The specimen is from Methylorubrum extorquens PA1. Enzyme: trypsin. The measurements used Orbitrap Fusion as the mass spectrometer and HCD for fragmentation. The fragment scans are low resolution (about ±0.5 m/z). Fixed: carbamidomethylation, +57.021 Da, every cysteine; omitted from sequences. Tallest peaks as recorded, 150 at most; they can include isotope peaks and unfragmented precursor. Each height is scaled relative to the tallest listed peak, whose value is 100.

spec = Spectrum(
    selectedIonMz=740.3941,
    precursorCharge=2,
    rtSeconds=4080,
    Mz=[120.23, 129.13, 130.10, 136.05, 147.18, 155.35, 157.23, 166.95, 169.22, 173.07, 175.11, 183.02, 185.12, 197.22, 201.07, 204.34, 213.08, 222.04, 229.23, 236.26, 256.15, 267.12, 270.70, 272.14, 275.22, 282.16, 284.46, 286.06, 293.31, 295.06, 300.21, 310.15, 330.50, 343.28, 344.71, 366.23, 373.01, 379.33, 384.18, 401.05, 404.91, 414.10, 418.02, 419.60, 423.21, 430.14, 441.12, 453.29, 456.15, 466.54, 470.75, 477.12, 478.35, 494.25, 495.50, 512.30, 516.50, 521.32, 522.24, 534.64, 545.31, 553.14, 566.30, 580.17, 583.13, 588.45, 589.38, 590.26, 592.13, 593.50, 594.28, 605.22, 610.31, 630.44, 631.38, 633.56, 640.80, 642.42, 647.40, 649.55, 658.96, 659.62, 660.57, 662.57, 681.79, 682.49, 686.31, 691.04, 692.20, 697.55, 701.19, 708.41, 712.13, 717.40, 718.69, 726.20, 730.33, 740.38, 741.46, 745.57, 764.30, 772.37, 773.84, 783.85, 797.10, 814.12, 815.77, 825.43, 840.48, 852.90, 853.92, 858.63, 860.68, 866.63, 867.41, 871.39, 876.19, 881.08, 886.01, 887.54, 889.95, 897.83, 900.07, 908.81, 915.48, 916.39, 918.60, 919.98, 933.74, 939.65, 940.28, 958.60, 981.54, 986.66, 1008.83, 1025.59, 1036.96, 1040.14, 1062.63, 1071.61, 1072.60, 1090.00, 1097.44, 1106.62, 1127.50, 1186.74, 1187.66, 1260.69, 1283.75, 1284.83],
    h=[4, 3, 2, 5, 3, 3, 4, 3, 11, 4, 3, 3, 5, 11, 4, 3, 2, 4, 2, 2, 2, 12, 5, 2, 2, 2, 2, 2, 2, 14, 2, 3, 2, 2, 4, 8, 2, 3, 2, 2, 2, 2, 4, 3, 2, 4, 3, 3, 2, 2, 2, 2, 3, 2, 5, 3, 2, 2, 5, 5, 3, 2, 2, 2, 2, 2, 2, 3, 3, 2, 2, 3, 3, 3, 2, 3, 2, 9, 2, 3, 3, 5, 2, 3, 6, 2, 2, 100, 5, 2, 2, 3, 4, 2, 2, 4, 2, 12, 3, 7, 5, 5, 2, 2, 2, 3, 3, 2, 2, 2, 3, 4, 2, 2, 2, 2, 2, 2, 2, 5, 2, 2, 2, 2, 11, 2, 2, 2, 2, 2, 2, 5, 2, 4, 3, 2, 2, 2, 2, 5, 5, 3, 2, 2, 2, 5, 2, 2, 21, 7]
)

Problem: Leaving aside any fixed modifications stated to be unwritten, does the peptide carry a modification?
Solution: None.

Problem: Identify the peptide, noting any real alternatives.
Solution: VPPDLADQVAEGLR (0.99)

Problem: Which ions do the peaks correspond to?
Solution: 157.23 [y1-H2O], 169.22 [a2], 175.11 [y1], 197.22 [b2], 545.31 [y5], 642.42 [y12^2], 691.04 [y13^2], 708.41 [b7], 887.54 [y8], 918.60 [b9-NH3], 958.60 [y9], 1071.61 [y10], 1186.74 [y11], 1187.66 [y11 iso1], 1283.75 [y12], 1284.83 [y12 iso1]

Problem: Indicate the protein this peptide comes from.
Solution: YlxR domain-containing protein (TK0001_3102, A0A2N9AQR4), residues 100 to 113; the same sequence is also encoded elsewhere (other genes: 1).

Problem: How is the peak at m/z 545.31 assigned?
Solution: m/z 545.31 is due to y5, that is, the last 5 residues (AEGLR), charge 1+.

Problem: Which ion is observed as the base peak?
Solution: You are looking at y13^2 at m/z 691.04, which corresponds to the last 13 residues (PPDLADQVAEGLR), charge 2+.

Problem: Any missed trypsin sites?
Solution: No missed sites.